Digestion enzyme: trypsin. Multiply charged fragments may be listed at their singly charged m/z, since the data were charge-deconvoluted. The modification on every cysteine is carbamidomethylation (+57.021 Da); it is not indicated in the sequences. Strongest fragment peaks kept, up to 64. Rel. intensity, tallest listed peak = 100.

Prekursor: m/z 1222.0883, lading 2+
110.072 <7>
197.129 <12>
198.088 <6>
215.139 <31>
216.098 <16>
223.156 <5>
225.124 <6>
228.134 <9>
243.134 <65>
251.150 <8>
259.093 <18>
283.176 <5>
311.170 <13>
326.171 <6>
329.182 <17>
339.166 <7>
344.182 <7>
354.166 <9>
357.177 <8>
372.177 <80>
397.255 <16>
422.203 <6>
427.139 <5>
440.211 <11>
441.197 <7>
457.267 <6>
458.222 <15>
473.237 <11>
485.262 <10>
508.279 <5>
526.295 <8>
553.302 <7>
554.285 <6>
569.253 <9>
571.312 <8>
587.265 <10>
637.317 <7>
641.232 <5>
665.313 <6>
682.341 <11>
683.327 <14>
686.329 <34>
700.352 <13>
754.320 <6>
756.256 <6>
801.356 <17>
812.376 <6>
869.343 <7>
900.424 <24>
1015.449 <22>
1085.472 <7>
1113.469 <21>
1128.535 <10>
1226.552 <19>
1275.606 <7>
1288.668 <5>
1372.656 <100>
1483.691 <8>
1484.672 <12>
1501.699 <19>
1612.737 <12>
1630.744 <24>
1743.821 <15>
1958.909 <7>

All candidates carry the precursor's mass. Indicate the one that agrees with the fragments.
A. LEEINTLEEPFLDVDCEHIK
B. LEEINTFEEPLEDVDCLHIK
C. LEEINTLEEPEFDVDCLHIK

A

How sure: 99%
What each peak is:
immonium H 110.072
internal NT-H2O 198.088
a2 215.139
internal NT 216.098
internal HI-CO 223.156
b2-H2O 225.124
internal IN 228.134
b2 243.134
internal HI 251.150
internal EE 259.093
internal INT-H2O 311.170
internal INT 329.182
internal EIN-H2O 339.166
a3 344.182
b3-H2O 354.166
internal EIN 357.177
b3 372.177
y3 397.255
internal CEH 427.139
a4 457.267
internal EINT 458.222
internal PFLD 473.237
b4 485.262
y4 526.295
b6-H2O 682.341
b6-NH3 683.327
y5 686.329
b6 700.352
y6 801.356
y7 900.424
y8 1015.449
y9 1128.535
y10 1275.606
y11 1372.656
y12-H2O 1483.691
y12-NH3 1484.672
y12 1501.699
y13-H2O 1612.737
y13 1630.744
y14 1743.821
y16 1958.909